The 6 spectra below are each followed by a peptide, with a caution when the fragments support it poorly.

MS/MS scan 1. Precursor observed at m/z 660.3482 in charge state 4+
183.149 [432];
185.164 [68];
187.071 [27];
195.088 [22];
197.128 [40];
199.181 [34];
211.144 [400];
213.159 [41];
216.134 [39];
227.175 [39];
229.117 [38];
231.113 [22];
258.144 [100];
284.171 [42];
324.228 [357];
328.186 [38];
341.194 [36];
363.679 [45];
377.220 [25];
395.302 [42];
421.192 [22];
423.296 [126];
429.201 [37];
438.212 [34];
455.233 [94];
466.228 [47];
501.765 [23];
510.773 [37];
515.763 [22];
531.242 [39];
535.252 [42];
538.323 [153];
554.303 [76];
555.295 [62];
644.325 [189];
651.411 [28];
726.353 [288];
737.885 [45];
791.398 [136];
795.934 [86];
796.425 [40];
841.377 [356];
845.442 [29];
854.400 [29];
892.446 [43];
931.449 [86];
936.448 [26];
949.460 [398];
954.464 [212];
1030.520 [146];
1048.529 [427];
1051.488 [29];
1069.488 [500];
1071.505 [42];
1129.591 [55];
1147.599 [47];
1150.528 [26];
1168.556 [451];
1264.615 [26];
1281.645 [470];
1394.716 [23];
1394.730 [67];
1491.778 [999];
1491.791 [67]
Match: SKGEELFTGVVPILVDLDGDVNGHK, probability 75%
Annotation:
183.149 [432] [internal PI-28];
185.164 [68] [internal LV-28];
187.071 [27] [internal GE];
195.088 [22] [internal GH];
197.128 [40] [internal VP];
199.181 [34] [internal IL-28];
211.144 [400] [internal PI];
213.159 [41] [internal LV];
216.134 [39] [b2];
227.175 [39] [internal IL];
229.117 [38] [internal DL];
231.113 [22] [?];
258.144 [100] [internal TGV];
284.171 [42] [y2];
324.228 [357] [internal PIL];
328.186 [38] [internal LVD];
341.194 [36] [y3];
363.679 [45] [y7^2];
377.220 [25] [?];
395.302 [42] [?];
421.192 [22] [y8^2];
423.296 [126] [internal VPIL];
429.201 [37] [internal GEEL];
438.212 [34] [y4-17];
455.233 [94] [y4];
466.228 [47] [b9-18^2];
501.765 [23] [?];
510.773 [37] [?];
515.763 [22] [b10-18^2];
531.242 [39] [b5];
535.252 [42] [y10^2];
538.323 [153] [internal PILVD];
554.303 [76] [y5];
555.295 [62] [?];
644.325 [189] [b6];
651.411 [28] [internal PILVDL];
726.353 [288] [y7];
737.885 [45] [y14-17^2];
791.398 [136] [b7];
795.934 [86] [y15^2];
796.425 [40] [?];
841.377 [356] [y8];
845.442 [29] [?];
854.400 [29] [?];
892.446 [43] [b8];
931.449 [86] [b9-18];
936.448 [26] [y9-18];
949.460 [398] [b9];
954.464 [212] [y9];
1030.520 [146] [b10-18];
1048.529 [427] [b10];
1051.488 [29] [y10-18];
1069.488 [500] [y10];
1071.505 [42] [?];
1129.591 [55] [b11-18];
1147.599 [47] [b11];
1150.528 [26] [?];
1168.556 [451] [y11];
1264.615 [26] [y12-17];
1281.645 [470] [y12];
1394.716 [23] [?];
1394.730 [67] [y13];
1491.778 [999] [y14];
1491.791 [67] [?]

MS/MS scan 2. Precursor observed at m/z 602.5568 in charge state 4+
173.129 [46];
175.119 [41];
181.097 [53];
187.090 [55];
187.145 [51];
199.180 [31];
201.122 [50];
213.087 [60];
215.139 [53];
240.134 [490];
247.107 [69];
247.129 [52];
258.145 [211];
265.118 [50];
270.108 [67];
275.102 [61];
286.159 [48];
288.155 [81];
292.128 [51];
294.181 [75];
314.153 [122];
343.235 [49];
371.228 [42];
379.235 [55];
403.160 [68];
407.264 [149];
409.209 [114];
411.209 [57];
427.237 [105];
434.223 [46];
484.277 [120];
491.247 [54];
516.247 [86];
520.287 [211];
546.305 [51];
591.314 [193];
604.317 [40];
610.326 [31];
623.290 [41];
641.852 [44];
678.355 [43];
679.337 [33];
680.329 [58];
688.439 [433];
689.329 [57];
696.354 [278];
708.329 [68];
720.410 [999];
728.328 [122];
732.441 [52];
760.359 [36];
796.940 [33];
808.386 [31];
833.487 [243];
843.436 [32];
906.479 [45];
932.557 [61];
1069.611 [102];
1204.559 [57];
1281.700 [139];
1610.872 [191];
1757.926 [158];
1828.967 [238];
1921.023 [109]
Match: GTEYQAFGGSKPN(deam)HVTVLPFTR, probability 85%
Molecular formula: C109H163N29O33
Mass error: +0.5 ppm
Bond coverage: 10 of 21
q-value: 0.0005
Annotation:
173.129 [46] [?];
175.119 [41] [y1];
181.097 [53] [?];
187.090 [55] [?];
187.145 [51] [?];
199.180 [31] [?];
201.122 [50] [?];
213.087 [60] [?];
215.139 [53] [?];
240.134 [490] [?];
247.107 [69] [?];
247.129 [52] [?];
258.145 [211] [?];
265.118 [50] [?];
270.108 [67] [b3-18];
275.102 [61] [?];
286.159 [48] [?];
288.155 [81] [?];
292.128 [51] [?];
294.181 [75] [?];
314.153 [122] [?];
343.235 [49] [?];
371.228 [42] [?];
379.235 [55] [?];
403.160 [68] [?];
407.264 [149] [?];
409.209 [114] [?];
411.209 [57] [?];
427.237 [105] [?];
434.223 [46] [?];
484.277 [120] [?];
491.247 [54] [?];
516.247 [86] [?];
520.287 [211] [y4];
546.305 [51] [?];
591.314 [193] [?];
604.317 [40] [?];
610.326 [31] [y17^3];
623.290 [41] [?];
641.852 [44] [?];
678.355 [43] [?];
679.337 [33] [?];
680.329 [58] [?];
688.439 [433] [?];
689.329 [57] [?];
696.354 [278] [?];
708.329 [68] [?];
720.410 [999] [?];
728.328 [122] [?];
732.441 [52] [y6];
760.359 [36] [?];
796.940 [33] [y15-18^2];
808.386 [31] [?];
833.487 [243] [y7];
843.436 [32] [?];
906.479 [45] [y17-17^2];
932.557 [61] [y8];
1069.611 [102] [y9];
1204.559 [57] [?];
1281.700 [139] [y11];
1610.872 [191] [y15];
1757.926 [158] [y16];
1828.967 [238] [y17];
1921.023 [109] [?]

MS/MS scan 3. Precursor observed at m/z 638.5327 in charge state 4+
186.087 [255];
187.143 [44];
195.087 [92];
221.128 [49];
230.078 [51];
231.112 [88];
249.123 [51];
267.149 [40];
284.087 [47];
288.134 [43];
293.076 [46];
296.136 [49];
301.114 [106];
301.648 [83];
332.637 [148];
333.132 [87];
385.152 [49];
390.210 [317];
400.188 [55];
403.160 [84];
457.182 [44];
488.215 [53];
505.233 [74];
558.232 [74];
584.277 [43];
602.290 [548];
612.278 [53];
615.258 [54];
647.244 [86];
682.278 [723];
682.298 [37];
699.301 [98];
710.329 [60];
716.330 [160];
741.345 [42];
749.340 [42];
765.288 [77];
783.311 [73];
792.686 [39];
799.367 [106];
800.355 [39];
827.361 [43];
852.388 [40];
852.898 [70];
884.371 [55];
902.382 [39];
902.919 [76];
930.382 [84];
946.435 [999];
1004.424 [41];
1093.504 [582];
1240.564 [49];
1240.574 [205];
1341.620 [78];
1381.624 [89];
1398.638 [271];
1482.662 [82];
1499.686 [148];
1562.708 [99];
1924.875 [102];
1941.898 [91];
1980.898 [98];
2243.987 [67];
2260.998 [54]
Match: ANDFGH(cam)TGFTGTFFFMNPDTNR, probability 30%; alternatively ANDFGHTGFTGTFFFM(cam)NPDTNR, probability 5%
Annotation for the first candidate:
186.087 [255] [b2];
187.143 [44] [?];
195.087 [92] [?];
221.128 [49] [?];
230.078 [51] [?];
231.112 [88] [?];
249.123 [51] [?];
267.149 [40] [?];
284.087 [47] [b3-17];
288.134 [43] [?];
293.076 [46] [?];
296.136 [49] [?];
301.114 [106] [b3];
301.648 [83] [y5^2];
332.637 [148] [?];
333.132 [87] [?];
385.152 [49] [?];
390.210 [317] [y3];
400.188 [55] [?];
403.160 [84] [?];
457.182 [44] [?];
488.215 [53] [y4-17];
505.233 [74] [y4];
558.232 [74] [?];
584.277 [43] [y5-18];
602.290 [548] [y5];
612.278 [53] [?];
615.258 [54] [?];
647.244 [86] [?];
682.278 [723] [?];
682.298 [37] [?];
699.301 [98] [y6-17];
710.329 [60] [?];
716.330 [160] [y6];
741.345 [42] [?];
749.340 [42] [?];
765.288 [77] [?];
783.311 [73] [b7-17];
792.686 [39] [?];
799.367 [106] [?];
800.355 [39] [?];
827.361 [43] [y21^3];
852.388 [40] [?];
852.898 [70] [?];
884.371 [55] [?];
902.382 [39] [?];
902.919 [76] [?];
930.382 [84] [?];
946.435 [999] [?];
1004.424 [41] [b9];
1093.504 [582] [?];
1240.564 [49] [?];
1240.574 [205] [?];
1341.620 [78] [?];
1381.624 [89] [?];
1398.638 [271] [?];
1482.662 [82] [?];
1499.686 [148] [?];
1562.708 [99] [?];
1924.875 [102] [?];
1941.898 [91] [?];
1980.898 [98] [?];
2243.987 [67] [?];
2260.998 [54] [?]

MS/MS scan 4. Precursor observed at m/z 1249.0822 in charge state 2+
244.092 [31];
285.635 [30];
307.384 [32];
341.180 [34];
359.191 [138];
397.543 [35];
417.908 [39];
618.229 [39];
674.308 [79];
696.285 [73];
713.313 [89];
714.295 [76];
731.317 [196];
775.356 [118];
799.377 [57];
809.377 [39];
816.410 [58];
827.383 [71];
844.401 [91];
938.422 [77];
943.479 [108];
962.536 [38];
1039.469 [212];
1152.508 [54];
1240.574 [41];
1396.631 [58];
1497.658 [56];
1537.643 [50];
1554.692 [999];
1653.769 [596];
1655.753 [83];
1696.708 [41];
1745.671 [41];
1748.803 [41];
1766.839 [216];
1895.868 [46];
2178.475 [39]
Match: LN(deam)GTTNEIVGTDEITYTNNSPDK, probability 85%; alternatively LNGTTN(deam)EIVGTDEITYTNNSPDK, probability 5%
Molecular formula: C104H165N27O44
Mass error: -0.2 ppm
Bond coverage: 11 of 22
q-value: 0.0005
Annotation for the first candidate:
244.092 [31] [internal NE];
285.635 [30] [?];
307.384 [32] [?];
341.180 [34] [y3-18];
359.191 [138] [y3];
397.543 [35] [?];
417.908 [39] [?];
618.229 [39] [?];
674.308 [79] [y6];
696.285 [73] [?];
713.313 [89] [b7-18];
714.295 [76] [b7-17];
731.317 [196] [b7];
775.356 [118] [y7];
799.377 [57] [?];
809.377 [39] [?];
816.410 [58] [a8];
827.383 [71] [y15^2];
844.401 [91] [b8];
938.422 [77] [y8];
943.479 [108] [b9];
962.536 [38] [?];
1039.469 [212] [y9];
1152.508 [54] [?];
1240.574 [41] [parent-17^2];
1396.631 [58] [y12];
1497.658 [56] [y13];
1537.643 [50] [y14-17];
1554.692 [999] [y14];
1653.769 [596] [y15];
1655.753 [83] [?];
1696.708 [41] [?];
1745.671 [41] [?];
1748.803 [41] [y16-18];
1766.839 [216] [y16];
1895.868 [46] [y17];
2178.475 [39] [?]

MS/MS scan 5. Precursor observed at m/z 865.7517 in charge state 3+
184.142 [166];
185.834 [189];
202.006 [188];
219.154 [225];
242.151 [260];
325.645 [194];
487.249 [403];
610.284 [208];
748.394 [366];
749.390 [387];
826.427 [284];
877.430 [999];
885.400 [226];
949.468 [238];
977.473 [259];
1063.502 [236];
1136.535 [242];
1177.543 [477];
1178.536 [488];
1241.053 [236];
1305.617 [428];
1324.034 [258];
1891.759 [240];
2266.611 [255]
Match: LQEADAVVGPFYQNN(deam)AESTANSLR, probability 60%
Annotation:
184.142 [166] [?];
185.834 [189] [?];
202.006 [188] [?];
219.154 [225] [?];
242.151 [260] [b2];
325.645 [194] [?];
487.249 [403] [?];
610.284 [208] [b6-18];
748.394 [366] [y7];
749.390 [387] [?];
826.427 [284] [b8];
877.430 [999] [y8];
885.400 [226] [y16^2];
949.468 [238] [?];
977.473 [259] [?];
1063.502 [236] [y10];
1136.535 [242] [?];
1177.543 [477] [y11];
1178.536 [488] [y11 M+1];
1241.053 [236] [?];
1305.617 [428] [y12];
1324.034 [258] [?];
1891.759 [240] [?];
2266.611 [255] [?]

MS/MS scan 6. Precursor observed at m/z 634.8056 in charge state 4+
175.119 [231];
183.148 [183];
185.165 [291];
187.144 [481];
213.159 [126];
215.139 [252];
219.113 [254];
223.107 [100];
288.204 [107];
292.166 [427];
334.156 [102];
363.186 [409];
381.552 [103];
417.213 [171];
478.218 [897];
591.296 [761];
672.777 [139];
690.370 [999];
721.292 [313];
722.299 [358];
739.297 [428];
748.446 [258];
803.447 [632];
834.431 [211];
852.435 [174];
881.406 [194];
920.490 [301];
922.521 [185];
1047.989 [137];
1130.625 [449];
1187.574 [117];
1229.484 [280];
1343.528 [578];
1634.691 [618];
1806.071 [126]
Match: YKPSYTPHVDC(cam)GDNVIVIN(deam)SEK, probability 90%
Molecular formula: C111H170N28O38S
Mass error: -0.7 ppm
Bond coverage: 7 of 21
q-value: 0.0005
Annotation:
175.119 [231] [?];
183.148 [183] [?];
185.165 [291] [internal VI-28];
187.144 [481] [?];
213.159 [126] [internal VI];
215.139 [252] [?];
219.113 [254] [?];
223.107 [100] [?];
288.204 [107] [?];
292.166 [427] [b2];
334.156 [102] [?];
363.186 [409] [y3];
381.552 [103] [?];
417.213 [171] [?];
478.218 [897] [y4];
591.296 [761] [y5];
672.777 [139] [?];
690.370 [999] [y6];
721.292 [313] [?];
722.299 [358] [?];
739.297 [428] [?];
748.446 [258] [?];
803.447 [632] [y7];
834.431 [211] [?];
852.435 [174] [?];
881.406 [194] [?];
920.490 [301] [?];
922.521 [185] [?];
1047.989 [137] [?];
1130.625 [449] [?];
1187.574 [117] [?];
1229.484 [280] [?];
1343.528 [578] [?];
1634.691 [618] [b14];
1806.071 [126] [?]

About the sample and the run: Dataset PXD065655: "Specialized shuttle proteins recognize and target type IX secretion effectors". Source species: Flavobacterium johnsoniae. Digestion protease: trypsin. Acquisition was done on Q Exactive Plus. The software merged each recognised isotope cluster into one peak at charge 1.